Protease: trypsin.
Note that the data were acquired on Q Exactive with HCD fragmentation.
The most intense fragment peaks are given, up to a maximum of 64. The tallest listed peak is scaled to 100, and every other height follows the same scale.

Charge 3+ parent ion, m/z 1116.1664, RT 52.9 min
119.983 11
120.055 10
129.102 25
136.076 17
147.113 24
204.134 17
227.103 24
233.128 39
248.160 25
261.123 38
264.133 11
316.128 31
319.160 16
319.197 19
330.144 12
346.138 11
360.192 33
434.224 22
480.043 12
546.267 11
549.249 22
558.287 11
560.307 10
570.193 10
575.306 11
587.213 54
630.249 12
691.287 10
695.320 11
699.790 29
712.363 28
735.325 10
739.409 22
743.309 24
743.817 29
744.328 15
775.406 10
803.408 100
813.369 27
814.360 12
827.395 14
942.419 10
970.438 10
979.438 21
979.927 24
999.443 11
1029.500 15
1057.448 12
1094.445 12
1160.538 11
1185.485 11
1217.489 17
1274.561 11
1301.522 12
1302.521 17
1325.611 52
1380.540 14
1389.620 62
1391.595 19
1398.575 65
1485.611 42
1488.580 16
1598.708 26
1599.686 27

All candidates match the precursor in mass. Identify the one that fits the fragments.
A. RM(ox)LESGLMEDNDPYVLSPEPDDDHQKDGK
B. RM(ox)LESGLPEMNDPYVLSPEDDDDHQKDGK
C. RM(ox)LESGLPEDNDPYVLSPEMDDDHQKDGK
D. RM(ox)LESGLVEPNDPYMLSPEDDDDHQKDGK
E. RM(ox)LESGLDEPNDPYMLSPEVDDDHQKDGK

Selected: B, RM(ox)LESGLPEMNDPYVLSPEDDDDHQKDGK.

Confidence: 99%
What each peak is:
y1-H2O: 129.102
Imm-Y: 136.076
y1: 147.113
y2: 204.134
int PE: 227.103
int PY-CO: 233.128
int PY: 261.123
y3: 319.160
int PYV: 360.192
b4: 546.267
y5-NH3: 558.287
int PYVLS: 560.307
y5: 575.306
int PEMND: 587.213
y12-NH3^2: 691.287
b12^2: 695.320
y12^2: 699.790
y6: 712.363
b13-NH3^2: 735.325
b7-CH4SO: 739.409
y13^2: 743.309
a7: 775.406
b7: 803.408
y7: 827.395
y8: 942.419
y17-H2O^2: 970.438
y17^2: 979.438
b9: 1029.500
y9: 1057.448
b10: 1160.538
y11: 1301.522
y11 isotope: 1302.521
b12-CH4SO: 1325.611
y12-H2O: 1380.540
b12: 1389.620
y12: 1398.575
y13: 1485.611
y14: 1598.708